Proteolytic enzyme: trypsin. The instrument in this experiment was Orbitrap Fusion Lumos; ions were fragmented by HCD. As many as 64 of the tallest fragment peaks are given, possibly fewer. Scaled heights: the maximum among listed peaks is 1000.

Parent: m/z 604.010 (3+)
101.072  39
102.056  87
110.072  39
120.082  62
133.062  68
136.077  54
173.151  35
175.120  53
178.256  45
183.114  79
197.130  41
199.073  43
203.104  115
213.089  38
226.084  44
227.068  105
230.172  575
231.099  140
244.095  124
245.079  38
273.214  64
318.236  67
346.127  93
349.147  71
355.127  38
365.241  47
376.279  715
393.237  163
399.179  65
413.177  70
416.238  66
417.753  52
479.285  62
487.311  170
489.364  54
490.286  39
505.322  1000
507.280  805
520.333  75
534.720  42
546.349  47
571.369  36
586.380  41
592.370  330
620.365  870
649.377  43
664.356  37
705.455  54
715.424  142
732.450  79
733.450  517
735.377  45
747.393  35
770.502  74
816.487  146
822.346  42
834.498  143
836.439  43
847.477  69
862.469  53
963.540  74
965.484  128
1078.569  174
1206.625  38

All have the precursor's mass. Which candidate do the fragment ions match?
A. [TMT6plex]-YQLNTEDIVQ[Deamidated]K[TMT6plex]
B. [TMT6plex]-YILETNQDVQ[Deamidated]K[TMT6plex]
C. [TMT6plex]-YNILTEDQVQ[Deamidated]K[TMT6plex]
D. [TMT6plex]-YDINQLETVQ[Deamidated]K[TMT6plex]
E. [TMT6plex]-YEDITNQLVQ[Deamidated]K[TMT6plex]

C: [TMT6plex]-YNILTEDQVQ[Deamidated]K[TMT6plex].

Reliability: 0.99
Fragment matches: {"376.28": "y1", "505.32": "y2", "732.45": "y4", "847.48": "y5", "393.24": "b1", "507.28": "b2", "620.37": "b3", "733.45": "b4", "834.50": "b5", "963.54": "b6", "1078.57": "b7", "1206.63": "b8", "487.31": "y2-H2O", "586.38": "y3-H2O", "715.42": "y4-NH3", "816.49": "b5-H2O", "365.24": "a1", "479.29": "a2", "592.37": "a3", "705.46": "a4", "203.10": "int(TE-CO)", "213.09": "int(TE-H2O)", "227.07": "int(ED-H2O)", "231.10": "int(TE)", "244.10": "int(DQ)", "245.08": "int(ED)", "346.13": "int(TED)", "101.07": "Imm-Q", "102.06": "Imm-E", "136.08": "Imm-Y", "230.17": "cleaved tag"}